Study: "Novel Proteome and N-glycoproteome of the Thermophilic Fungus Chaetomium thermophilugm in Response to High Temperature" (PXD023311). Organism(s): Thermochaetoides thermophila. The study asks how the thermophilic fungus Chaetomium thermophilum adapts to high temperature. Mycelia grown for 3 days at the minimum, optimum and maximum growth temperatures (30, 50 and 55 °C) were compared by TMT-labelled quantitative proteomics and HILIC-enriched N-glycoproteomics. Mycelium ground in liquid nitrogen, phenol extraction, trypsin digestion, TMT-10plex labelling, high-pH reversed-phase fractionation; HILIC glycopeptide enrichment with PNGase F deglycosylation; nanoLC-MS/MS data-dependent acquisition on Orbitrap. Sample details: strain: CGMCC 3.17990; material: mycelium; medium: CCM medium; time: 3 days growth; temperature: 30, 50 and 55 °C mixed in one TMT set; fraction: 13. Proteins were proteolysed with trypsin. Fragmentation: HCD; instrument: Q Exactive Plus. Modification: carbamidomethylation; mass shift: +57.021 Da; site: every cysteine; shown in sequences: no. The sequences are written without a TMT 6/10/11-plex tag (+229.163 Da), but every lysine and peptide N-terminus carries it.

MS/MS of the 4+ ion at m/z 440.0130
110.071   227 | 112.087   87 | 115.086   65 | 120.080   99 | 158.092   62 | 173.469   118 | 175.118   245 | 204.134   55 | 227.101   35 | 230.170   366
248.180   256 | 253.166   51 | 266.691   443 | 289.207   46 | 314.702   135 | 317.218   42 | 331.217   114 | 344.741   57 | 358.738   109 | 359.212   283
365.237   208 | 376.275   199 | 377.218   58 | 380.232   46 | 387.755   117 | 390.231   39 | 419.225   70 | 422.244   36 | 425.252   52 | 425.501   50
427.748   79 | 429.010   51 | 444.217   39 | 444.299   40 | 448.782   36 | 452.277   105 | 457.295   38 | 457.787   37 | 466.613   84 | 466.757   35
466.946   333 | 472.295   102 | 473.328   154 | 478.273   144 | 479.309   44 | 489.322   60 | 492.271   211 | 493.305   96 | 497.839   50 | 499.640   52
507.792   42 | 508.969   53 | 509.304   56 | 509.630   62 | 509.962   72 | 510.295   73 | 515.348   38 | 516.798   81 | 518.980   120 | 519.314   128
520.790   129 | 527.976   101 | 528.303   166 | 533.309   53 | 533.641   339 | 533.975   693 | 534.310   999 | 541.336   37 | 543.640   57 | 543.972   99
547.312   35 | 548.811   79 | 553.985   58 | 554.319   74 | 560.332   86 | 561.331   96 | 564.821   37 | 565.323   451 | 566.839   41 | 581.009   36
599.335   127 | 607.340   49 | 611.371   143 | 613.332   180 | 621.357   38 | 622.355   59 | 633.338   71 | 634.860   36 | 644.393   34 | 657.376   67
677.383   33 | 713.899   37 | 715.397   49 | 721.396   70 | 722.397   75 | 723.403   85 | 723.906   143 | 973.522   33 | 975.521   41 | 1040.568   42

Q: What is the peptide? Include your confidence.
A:
1. ELRPEELEKR (confidence 0.99)

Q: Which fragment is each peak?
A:
175.12 → y1
266.69 → y2(2+)
331.22 → y3(2+)
387.76 → y4(2+)
452.28 → y5(2+)
516.80 → y6(2+)
565.32 → y7(2+)
377.22 → y7(3+)
466.95 → y9(3+)
359.21 → b1
472.30 → b2
314.70 → b3(2+)
427.75 → b5(2+)
492.27 → b6(2+)
548.81 → b7(2+)
613.33 → b8(2+)
158.09 → y1-NH3
515.35 → y2-NH3
644.39 → y3-NH3
507.79 → y6-H2O(2+)
634.86 → y8-NH3(2+)
611.37 → b3-NH3
444.30 → a2
112.09 → imm(R-NH3)
230.17 → tag ion

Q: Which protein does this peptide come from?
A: mRNA-capping enzyme subunit beta (CTHT_0018180, G0S2R4, Chaetomium thermophilum), residues 483 to 492.